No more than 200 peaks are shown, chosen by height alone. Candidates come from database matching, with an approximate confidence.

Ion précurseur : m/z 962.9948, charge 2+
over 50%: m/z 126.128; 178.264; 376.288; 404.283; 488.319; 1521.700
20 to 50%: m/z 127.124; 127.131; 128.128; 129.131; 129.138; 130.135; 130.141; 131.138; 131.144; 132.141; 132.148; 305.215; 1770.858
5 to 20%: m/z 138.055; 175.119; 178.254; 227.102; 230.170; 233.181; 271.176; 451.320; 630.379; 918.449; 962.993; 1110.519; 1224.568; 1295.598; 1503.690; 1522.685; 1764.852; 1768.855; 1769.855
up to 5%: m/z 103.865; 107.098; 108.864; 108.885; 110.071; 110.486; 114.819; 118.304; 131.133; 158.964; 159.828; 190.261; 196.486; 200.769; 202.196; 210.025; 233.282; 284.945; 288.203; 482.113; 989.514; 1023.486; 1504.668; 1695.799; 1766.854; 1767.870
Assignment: [TMTpro]-VPEANSSWM[Oxidation]DTVIR
Chance of being right: 0.99
Modifications: a TMTpro tag on the N-terminus and oxidation on M9
Explained intensity: 81%
Cleavages seen: 9 of 13
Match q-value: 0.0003
Measured neutral mass: 1923.975 Da
Residues the ladder does not order: P2-E3, W8-D10, T11-V12
Peak identities:
126.128: tag reporter
127.124: tag reporter
127.131: tag reporter
128.128: tag reporter
129.131: tag reporter
129.138: tag reporter
130.135: tag reporter
130.141: tag reporter
131.133: tag reporter
131.138: tag reporter
131.144: tag reporter
132.141: tag reporter
132.148: tag reporter
175.119: y1
227.102: internal PE
271.176: y2-NH3
288.203: y2
305.215: whole tag
376.288: a1
404.283: b1
488.319: y4
630.379: b3
918.449: y7-H2O
962.993: p^2
989.514: b7
1023.486: y8
1110.519: y9
1224.568: y10
1295.598: y11
1503.690: y13-H2O
1504.668: y13-NH3
1521.700: y13

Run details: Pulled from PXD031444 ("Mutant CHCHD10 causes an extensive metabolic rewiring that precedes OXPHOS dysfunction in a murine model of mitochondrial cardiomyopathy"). The sample originates from Mus musculus. The peptides come from proteins digested with trypsin. Recorded with HCD fragmentation (instrument: Orbitrap Fusion Lumos).